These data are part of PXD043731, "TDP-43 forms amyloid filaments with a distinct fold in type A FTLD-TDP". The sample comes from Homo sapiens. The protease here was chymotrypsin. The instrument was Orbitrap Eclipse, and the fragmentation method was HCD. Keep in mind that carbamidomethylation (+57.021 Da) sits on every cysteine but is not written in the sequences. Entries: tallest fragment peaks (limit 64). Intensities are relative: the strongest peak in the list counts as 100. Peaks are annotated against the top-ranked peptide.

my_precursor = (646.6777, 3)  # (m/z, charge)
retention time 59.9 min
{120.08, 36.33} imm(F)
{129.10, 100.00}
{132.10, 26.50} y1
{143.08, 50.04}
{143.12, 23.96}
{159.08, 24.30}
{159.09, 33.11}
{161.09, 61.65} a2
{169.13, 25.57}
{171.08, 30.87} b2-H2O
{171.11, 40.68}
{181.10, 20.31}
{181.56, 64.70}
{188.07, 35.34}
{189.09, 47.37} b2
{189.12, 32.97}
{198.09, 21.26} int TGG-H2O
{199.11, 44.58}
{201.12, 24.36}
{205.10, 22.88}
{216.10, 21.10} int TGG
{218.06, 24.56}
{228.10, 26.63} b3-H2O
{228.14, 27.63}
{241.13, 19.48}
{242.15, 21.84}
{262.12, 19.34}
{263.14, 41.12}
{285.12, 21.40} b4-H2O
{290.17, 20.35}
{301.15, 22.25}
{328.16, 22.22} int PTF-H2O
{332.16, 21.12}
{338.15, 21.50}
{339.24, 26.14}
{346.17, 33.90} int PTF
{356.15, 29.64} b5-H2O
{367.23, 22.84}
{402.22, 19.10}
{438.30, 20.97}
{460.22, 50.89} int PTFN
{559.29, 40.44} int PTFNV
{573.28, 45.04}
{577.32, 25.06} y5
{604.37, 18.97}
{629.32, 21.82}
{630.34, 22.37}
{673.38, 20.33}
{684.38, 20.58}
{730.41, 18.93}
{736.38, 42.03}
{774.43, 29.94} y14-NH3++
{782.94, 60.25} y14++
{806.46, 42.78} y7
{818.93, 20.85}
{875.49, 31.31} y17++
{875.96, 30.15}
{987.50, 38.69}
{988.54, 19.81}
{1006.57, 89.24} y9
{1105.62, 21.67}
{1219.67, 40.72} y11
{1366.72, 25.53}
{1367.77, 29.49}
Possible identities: {"STGGAPTFNVTVTKTDKTL": 0.90}
Mods: none
Molecular formula: C84H140N22O30
Matched intensity: 38%
Bonds covered: 7 of 18
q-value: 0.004
Protein: Profilin-1 (PFN1, P07737)
Protein's organism: Homo sapiens
Peptide ends: one end was not made by the enzyme